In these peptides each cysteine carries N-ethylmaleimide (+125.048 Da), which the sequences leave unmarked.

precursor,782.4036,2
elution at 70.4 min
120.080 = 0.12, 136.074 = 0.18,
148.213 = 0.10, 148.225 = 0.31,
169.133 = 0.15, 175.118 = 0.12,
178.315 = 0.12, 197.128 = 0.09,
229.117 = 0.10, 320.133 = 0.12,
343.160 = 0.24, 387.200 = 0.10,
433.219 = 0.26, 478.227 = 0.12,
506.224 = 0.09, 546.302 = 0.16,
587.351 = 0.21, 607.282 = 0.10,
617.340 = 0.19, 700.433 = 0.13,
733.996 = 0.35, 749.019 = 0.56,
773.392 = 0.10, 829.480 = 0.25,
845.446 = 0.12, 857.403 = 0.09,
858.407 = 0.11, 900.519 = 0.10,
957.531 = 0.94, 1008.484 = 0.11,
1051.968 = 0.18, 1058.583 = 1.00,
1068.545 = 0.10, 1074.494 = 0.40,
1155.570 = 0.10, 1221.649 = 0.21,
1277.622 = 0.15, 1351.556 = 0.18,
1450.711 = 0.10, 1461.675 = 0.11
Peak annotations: 175.118 = y(1) +R; 587.351 = y(5); 700.433 = y(6) +L; 829.480 = y(7) +E; 900.519 = y(8) +A; 957.531 = y(9) +G; 1058.583 = y(10) +T; 1221.649 = y(11) +Y; 1450.711 = y(13) +DN; 229.117 = b(2) +ID; 343.160 = b(3) +N; 506.224 = b(4) +Y; 607.282 = b(5) +T; 478.227 = a(4); 773.392 = precursor-H2O++; 136.074 = imm(Y)
Top candidate: IDNYTGAELGQ[Deamidated]LIR (prob. 95%)
Formula: C68H110N18O24 | Calculated mass: 1562.7940 Da | Precursor mass error: -0.9 ppm | Intensity explained: 48% | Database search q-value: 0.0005 | Observed mass: 1562.793 Da

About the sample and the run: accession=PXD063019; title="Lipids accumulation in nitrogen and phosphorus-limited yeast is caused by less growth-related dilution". The study covers Yarrowia lipolytica and Rhodotorula toruloides. Sample conditions: strain: IFO0880; material: cells; method: label-free data-dependent acquisition, Orbitrap Fusion Lumos. Cleaved with trypsin. MS/MS fragmentation: HCD.